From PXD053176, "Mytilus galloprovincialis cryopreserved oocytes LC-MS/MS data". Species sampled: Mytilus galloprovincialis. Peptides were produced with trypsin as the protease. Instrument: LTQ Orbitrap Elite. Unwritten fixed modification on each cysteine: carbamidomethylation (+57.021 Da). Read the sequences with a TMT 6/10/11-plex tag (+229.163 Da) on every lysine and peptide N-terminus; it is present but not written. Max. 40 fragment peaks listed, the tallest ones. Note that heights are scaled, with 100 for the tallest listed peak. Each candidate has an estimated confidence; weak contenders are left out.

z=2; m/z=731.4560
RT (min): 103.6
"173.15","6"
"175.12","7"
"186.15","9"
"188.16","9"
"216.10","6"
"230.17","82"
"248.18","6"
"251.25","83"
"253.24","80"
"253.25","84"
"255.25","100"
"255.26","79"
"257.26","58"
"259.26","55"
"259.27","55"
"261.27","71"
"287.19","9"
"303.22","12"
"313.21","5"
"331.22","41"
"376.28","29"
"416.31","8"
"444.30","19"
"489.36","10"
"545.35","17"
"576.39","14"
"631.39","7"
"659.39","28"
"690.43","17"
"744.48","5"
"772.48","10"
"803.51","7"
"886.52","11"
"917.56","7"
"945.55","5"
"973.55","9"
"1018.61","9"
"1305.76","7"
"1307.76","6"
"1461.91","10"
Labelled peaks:
230.17,whole tag
303.22,a(1)
331.22,b(1)
376.28,y(1)
416.31,a(2)
444.30,b(2)
489.36,y(2)
545.35,b(3)
576.39,y(3)
631.39,a(4)
659.39,b(4)
690.43,y(4)
744.48,a(5)
772.48,b(5)
803.51,y(5)
886.52,b(6)
917.56,y(6)
973.55,b(7)
1018.61,y(7)
1461.91,precursor
Putative peptide: TITNINSIK - very strong, 99%
Formula: C59[13C]8H118N14[15N]2O19
Error: +0.4 ppm
Share of listed intensity explained: 32%
Backbone bonds with an ion: 8 of 8
Protein: Uncharacterized protein (MGAL_10B022346, A0A8B6ETT5)
Species: Mytilus galloprovincialis
Order not shown by the fragments: none